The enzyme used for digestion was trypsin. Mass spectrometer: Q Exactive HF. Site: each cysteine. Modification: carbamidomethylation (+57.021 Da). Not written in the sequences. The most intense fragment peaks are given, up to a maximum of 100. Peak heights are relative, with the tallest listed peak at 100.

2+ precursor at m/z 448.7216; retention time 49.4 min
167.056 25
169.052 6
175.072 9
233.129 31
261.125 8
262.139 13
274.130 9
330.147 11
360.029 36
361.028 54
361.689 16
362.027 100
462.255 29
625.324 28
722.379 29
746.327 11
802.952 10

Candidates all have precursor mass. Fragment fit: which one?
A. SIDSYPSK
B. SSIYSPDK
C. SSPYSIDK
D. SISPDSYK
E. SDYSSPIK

C fits best. Matched b and y ions: 0 for A, 4 for B, 6 for C, 0 for D and 0 for E.

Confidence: 98%
Annotated peaks: 175.072 = b2 | 262.139 = y2 | 361.689 = y6²⁺ | 462.255 = y4 | 625.324 = y5 | 722.379 = y6